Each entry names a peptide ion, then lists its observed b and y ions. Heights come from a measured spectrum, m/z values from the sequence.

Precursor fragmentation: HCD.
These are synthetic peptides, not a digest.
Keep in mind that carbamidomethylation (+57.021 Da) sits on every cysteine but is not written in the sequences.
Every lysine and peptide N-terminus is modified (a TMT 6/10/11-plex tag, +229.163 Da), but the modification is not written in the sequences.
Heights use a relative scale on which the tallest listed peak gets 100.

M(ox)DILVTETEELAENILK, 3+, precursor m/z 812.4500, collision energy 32
376.276 55 y1
489.360 100 y2
492.233 2 b2
515.329 2 y7 2+
602.444 19 y3
605.317 10 b3
716.487 31 y4
718.401 21 b4
817.469 68 b5
845.529 29 y5
916.567 30 y6
918.517 17 b6
1029.651 6 y7
1047.559 23 b7
1148.607 9 b8
1158.693 4 y8
1277.650 8 b9
1406.692 14 b10
1519.776 3 b11
1590.813 3 b12

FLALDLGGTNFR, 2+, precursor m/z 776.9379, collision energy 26
175.119 11 y1
322.187 4 y2
377.239 34 b1
436.230 2 y3
490.323 30 b2
537.278 1 y4
561.360 22 b3
594.299 5 y5
651.321 13 y6
674.444 18 b4
764.405 100 y7
789.471 95 b5
879.432 13 y8
902.555 11 b6
992.516 13 y9
1016.598 3 b8
1063.553 18 y10
1117.646 2 b9
1176.637 14 y11

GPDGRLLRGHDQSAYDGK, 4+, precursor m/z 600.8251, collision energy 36
287.192 3 b1
356.701 4 b5 2+
376.276 3 y1
430.253 2 b10 3+
433.297 25 y2
468.595 30 b11 3+
499.271 78 b3
511.281 3 b12 3+
540.292 4 b13 3+
548.324 17 y3
563.971 4 b14 3+
618.325 2 b15 3+
634.676 100 y15 3+
644.875 1 b10 2+
656.668 8 b16 3+
702.389 3 b11 2+
711.387 9 y4
712.394 3 b5
782.425 3 y5
844.950 3 y13 2+
845.453 2 b14 2+
869.457 3 y6
997.515 4 y7

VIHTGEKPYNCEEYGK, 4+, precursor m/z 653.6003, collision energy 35
290.194 13 b3 2+
298.684 7 y3 2+
329.239 10 b1
340.718 8 b4 2+
369.229 5 b5 2+
376.276 17 y1
408.589 16 b7 3+
433.297 100 y2
433.750 11 b6 2+
440.940 4 b8 3+
442.323 25 b2
495.294 11 b9 3+
507.742 1 y6 2+
533.308 20 b10 3+
579.382 16 b3
586.652 17 b11 3+
596.361 74 y3
612.379 75 b7 2+
629.666 24 b12 3+
660.906 2 b8 2+
672.680 27 b13 3+
680.429 2 b4
694.821 3 y9 2+
725.403 35 y4
727.035 1 b14 3+
742.437 10 b9 2+
799.459 18 b10 2+
854.446 11 y5
866.493 5 b6
873.450 2 y10 2+
879.474 3 b11 2+
943.995 6 b12 2+
966.482 5 y12 2+
1008.517 11 b13 2+
1014.476 4 y6
1017.006 3 y13 2+
1128.519 2 y7
1388.635 2 y9

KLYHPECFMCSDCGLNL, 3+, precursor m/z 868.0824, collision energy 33
132.102 9 y1
246.145 41 y2
294.218 3 b1 2+
350.760 5 b2 2+
359.229 3 y3
432.291 14 b3 2+
500.821 100 b4 2+
549.347 4 b5 2+
587.428 23 b1
613.869 54 b6 2+
693.884 54 b7 2+
700.512 16 b2
767.418 92 b8 2+
832.938 97 b9 2+
863.576 30 b3
912.954 28 b10 2+
956.470 9 b11 2+
1000.634 68 b4
1013.983 67 b12 2+
1093.998 10 b13 2+
1122.509 47 b14 2+
1179.051 9 b15 2+
1226.730 5 b6

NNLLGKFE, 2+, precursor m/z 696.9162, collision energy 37
295.129 2 y2
344.213 67 b1
458.256 100 b2
549.855 64 b6 2+
571.340 95 b3
623.390 27 b7 2+
652.387 19 y3
684.424 63 b4
709.408 84 y4
741.446 22 b5
822.492 49 y5
935.576 17 y6
1049.619 20 y7

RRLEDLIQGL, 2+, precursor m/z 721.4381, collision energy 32
132.102 2 y1
189.123 2 y2
317.182 10 y3
386.271 3 b1
430.266 1 y4
450.267 100 b5 2+
506.809 16 b6 2+
542.372 3 b2
543.350 8 y5
563.351 21 b7 2+
627.380 31 b8 2+
655.891 18 b9 2+
658.377 1 y6
784.499 3 b4
899.526 12 b5
900.504 4 y8
1056.605 3 y9
1125.694 2 b7

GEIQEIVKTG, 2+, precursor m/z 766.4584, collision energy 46
287.192 22 b1
416.234 93 b2
529.318 39 b3
534.345 18 y3
633.413 12 y4
657.377 62 b4
746.497 5 y5
786.419 100 b5
875.540 4 y6
899.504 24 b6
998.572 7 b7
1003.599 2 y7

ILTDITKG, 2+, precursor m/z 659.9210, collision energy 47
343.254 100 b1
433.297 28 y2
456.338 36 b2
534.345 32 y3
557.386 11 b3
647.429 23 y4
672.413 83 b4
762.456 7 y5
785.497 7 b5
863.504 8 y6
886.545 3 b6
976.588 6 y7

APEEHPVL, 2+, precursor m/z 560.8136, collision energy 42
231.170 17 y2
301.207 61 b1
328.223 16 y3
397.206 52 b5 2+
398.260 4 b2
445.732 5 b6 2+
495.266 1 b7 2+
527.303 37 b3
656.345 100 b4
793.404 17 b5

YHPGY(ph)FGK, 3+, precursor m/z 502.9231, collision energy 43
265.650 12 b2 2+
290.686 1 y3 2+
314.176 5 b3 2+
342.687 24 b4 2+
376.276 20 y1
393.234 100 b1
433.297 68 y2
464.202 9 b5 2+
489.238 16 y6 2+
530.292 88 b2
580.366 38 y3
684.367 3 b4
823.395 9 y4
880.417 19 y5
977.469 3 y6

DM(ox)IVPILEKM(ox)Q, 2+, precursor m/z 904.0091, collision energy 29
345.197 50 b1
492.233 25 b2
605.317 42 b3
651.370 17 y3
704.385 100 b4
757.457 33 b9 2+
780.412 8 y4
830.975 33 b10 2+
893.496 8 y5
914.522 8 b6
1103.633 58 y7
1202.702 8 y8

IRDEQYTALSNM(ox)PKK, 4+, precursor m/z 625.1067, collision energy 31
307.695 67 b3 2+
372.216 67 b4 2+
415.797 100 y3 2+
436.245 33 b5 2+
589.852 67 y6 2+
603.819 100 b8 2+
646.394 67 y7 2+
660.361 67 b9 2+
681.913 33 y8 2+